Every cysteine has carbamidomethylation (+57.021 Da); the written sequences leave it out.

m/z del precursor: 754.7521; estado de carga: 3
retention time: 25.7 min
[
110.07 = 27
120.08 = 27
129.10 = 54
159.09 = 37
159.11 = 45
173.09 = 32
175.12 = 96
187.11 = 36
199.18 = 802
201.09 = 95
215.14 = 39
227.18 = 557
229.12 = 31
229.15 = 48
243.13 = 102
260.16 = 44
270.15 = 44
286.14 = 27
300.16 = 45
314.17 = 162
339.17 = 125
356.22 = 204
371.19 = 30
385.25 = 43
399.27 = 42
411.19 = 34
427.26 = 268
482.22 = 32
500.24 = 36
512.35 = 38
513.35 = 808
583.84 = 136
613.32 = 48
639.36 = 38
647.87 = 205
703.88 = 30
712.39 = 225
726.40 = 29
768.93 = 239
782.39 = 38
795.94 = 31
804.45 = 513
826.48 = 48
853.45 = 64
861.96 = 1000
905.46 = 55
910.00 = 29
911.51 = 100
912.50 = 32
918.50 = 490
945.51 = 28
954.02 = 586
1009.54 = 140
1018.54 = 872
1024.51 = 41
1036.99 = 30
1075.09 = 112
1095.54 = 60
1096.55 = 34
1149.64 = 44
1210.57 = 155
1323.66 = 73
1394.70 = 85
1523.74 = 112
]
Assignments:
* 175.12 = y1 +R
* 385.25 = y3 +PL
* 513.35 = y4 +K
* 826.48 = y7 +PTD
* 583.84 = y10(2+) +PSR
* 647.87 = y11(2+) +Q
* 712.39 = y12(2+) +E
* 768.93 = y13(2+) +I
* 804.45 = y14(2+) +A
* 861.96 = y15(2+) +D
* 918.50 = y16(2+) +I
* 954.02 = y17(2+) +A
* 1018.54 = y18(2+) +E
* 1075.09 = y19(2+) +L
* 227.18 = b2 +LL
* 356.22 = b3 +E
* 427.26 = b4 +A
* 726.40 = b7 +IDA
* 1149.64 = y10-NH3
* 795.94 = y14-NH3(2+)
* 853.45 = y15-NH3(2+)
* 910.00 = y16-NH3(2+)
* 945.51 = y17-NH3(2+)
* 1009.54 = y18-H2O(2+)
* 199.18 = a2
* 173.09 = int(EA-CO)
* 201.09 = int(EA)
* 215.14 = int(LE-CO)
* 229.12 = int(ID)
* 243.13 = int(LE)
* 300.16 = int(AID)
* 314.17 = int(LEA)
* 371.19 = int(IEQ)
Possible identities:
- LLEAIDAIEQPSRPTDKPLR | 0.99
Molecular formula: C99H168N28O32
Precursor mass error: -1.5 ppm
Share of listed intensity explained: 83%
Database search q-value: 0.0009
Source protein: Elongation factor 1-alpha (TEF1, P02994)
Location: 226-245
Organism: Saccharomyces cerevisiae
Measured neutral mass: 2261.234 Da
Cleavage: one end was not made by the enzyme

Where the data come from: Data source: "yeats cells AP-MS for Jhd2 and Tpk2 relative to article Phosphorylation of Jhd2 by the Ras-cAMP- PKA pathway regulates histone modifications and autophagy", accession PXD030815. The specimen is from Saccharomyces cerevisiae. Recorded for this sample: material: affinity-purified protein complexes from cell lysate; medium: YPD rich medium; time: grown to OD600 1.0; extract: anti-FLAG or IgG bead affinity purification, on-bead trypsin digest. Protein cleavage by trypsin. Instrument: Q Exactive HF, HCD.